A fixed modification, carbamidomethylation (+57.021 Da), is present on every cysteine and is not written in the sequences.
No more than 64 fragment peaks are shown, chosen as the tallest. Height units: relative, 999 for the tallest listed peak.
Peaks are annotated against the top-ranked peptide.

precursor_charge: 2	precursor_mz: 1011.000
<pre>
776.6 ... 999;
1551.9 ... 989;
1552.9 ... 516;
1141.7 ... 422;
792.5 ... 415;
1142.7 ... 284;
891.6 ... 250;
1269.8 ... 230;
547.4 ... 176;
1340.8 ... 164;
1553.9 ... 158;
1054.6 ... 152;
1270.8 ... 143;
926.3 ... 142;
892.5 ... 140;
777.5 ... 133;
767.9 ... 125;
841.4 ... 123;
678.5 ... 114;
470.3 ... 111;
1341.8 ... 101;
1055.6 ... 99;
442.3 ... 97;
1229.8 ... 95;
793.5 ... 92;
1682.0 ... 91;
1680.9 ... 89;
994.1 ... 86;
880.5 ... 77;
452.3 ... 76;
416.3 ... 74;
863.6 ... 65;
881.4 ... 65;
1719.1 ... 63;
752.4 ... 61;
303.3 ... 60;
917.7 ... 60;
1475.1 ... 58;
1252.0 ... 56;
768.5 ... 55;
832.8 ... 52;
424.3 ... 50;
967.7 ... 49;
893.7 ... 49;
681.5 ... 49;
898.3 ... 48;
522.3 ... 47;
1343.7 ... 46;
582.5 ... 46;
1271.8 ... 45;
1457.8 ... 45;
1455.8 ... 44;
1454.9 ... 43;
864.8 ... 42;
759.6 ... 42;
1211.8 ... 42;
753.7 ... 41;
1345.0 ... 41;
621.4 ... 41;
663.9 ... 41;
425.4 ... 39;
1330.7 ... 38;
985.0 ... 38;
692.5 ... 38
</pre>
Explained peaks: 776.6 -> y14^2 | 1551.9 -> y14 | 1552.9 -> y14 iso1 | 1141.7 -> y10 | 792.5 -> y7 | 1142.7 -> y10 iso1 | 891.6 -> y8 | 1269.8 -> y11 | 547.4 -> y5 | 1340.8 -> y12 | 1054.6 -> y9 | 1270.8 -> y11 iso1 | 926.3 -> y17^2 | 892.5 -> y8 iso1 | 841.4 -> y15^2 | 678.5 -> y6 | 470.3 -> b5 | 1341.8 -> y12 iso1 | 1055.6 -> y9 iso1 | 442.3 -> a5 | 1229.8 -> b12 | 793.5 -> y7 iso1 | 1682.0 -> y15 iso1 | 1680.9 -> y15 | 880.5 -> b9 | 452.3 -> b5-H2O | 416.3 -> y4 | 863.6 -> b9-NH3 | 752.4 -> b8 | 303.3 -> y3 | 967.7 -> b10 | 681.5 -> b7 | 1343.7 -> b13 | 1457.8 -> b14-NH3 | 1455.8 -> y13 iso1 | 1454.9 -> y13 | 864.8 -> b9-NH3 iso1 | 1211.8 -> b12-H2O
ID: GLGLEPNAQSYVNMMLGAR (confidence 0.99)
Mods: none
Elemental formula: C86H141N25O27S2
Monoisotopic mass: 2019.9870 Da
Backbone bonds with an ion: 14 of 18
Protein: Mitochondrial RNA binding complex 1 subunit (Tb10.70.7960, Q38CK0)
Position in protein: 172-190
Species: Trypanosoma brucei

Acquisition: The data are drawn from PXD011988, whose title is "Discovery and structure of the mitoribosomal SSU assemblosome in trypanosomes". Sampled organism(s): Trypanosoma brucei brucei TREU927. Recorded for this sample: strain: TREU927; material: affinity-purified mitoribosomal small subunit assembly intermediate. Proteolysis was carried out with trypsin. Run on LTQ Orbitrap Elite. Expect fragment mass errors of up to 0.5 m/z.